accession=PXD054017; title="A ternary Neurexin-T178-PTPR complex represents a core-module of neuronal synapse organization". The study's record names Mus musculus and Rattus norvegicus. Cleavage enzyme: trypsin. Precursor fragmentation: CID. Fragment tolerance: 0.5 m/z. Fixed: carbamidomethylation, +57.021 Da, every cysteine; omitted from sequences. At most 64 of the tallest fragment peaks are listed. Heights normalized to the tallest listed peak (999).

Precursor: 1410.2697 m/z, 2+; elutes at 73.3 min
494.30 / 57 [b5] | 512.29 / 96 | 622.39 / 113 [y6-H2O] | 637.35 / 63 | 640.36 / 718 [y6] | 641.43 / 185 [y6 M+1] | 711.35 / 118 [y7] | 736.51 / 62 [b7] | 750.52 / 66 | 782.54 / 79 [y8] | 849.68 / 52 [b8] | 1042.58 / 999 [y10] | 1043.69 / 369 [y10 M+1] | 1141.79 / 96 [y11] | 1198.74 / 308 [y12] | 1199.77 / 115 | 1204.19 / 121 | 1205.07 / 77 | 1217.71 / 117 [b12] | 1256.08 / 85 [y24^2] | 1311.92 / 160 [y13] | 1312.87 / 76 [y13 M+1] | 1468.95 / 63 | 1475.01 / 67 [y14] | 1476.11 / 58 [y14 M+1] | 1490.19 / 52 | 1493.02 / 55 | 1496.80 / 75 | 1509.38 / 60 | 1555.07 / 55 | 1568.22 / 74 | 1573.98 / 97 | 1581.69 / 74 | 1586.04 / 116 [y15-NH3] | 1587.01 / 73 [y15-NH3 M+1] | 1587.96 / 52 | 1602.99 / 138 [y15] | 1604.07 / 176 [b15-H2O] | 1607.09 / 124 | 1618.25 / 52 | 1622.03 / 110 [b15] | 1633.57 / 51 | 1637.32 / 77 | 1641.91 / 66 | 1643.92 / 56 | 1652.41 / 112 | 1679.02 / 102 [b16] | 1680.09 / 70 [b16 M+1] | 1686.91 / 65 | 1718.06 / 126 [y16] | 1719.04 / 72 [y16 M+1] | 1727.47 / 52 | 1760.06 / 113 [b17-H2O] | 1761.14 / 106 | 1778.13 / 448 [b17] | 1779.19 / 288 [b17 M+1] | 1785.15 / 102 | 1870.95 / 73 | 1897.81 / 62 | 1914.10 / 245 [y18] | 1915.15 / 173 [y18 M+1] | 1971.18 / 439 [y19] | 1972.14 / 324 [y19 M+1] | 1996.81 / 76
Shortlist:
* VPLPSEILGPVDQYLGVPYAAPPIGEK (high, 99%)
Elemental formula: C133H207N29O38
Theoretical neutral mass: 2818.5157 Da
Explained intensity: 75%
Cleavages seen: 15 of 26
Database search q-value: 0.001
Stretches of unproven order: V1-L3, P4-S5, E6-I7, P10-V11, P18-Y19, P22-K27